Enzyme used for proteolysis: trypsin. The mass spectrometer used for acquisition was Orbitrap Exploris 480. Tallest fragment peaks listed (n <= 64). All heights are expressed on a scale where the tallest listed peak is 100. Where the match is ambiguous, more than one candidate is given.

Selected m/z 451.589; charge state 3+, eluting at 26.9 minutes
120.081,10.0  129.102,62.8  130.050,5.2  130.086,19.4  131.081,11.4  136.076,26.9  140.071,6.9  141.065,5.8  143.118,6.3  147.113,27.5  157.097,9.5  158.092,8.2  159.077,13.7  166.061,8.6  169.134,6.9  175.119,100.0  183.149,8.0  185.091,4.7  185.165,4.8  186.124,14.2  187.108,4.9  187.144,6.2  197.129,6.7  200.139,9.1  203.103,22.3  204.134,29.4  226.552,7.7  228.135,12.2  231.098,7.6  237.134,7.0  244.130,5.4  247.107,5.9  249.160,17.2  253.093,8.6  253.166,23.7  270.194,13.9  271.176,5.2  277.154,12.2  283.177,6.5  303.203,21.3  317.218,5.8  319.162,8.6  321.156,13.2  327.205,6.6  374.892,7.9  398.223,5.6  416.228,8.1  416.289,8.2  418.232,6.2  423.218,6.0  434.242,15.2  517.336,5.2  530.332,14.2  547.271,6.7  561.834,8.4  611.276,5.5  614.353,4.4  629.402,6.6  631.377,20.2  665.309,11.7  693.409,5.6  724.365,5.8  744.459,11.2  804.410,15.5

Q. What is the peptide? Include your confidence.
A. TEHDKLVNIVGK
Chance of being right: 99%

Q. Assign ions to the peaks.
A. 129.102 is y1-H2O; 130.086 is y1-NH3; 147.113 is y1; 186.124 is y2-H2O; 187.108 is y2-NH3; 203.103 is a2; 204.134 is y2; 231.098 is b2; 303.203 is y3; 327.205 is internal LVN; 374.892 is y10(3+); 416.289 is y4; 530.332 is y5; 561.834 is y10(2+); 611.276 is b5; 629.402 is y6; 724.365 is b6
Likely interfering peptide: GTLNTVAVK (2+, m/z 451.77): 159.077 is b2; 317.218 is y3; 517.336 is y5; 631.377 is y6; 744.459 is y7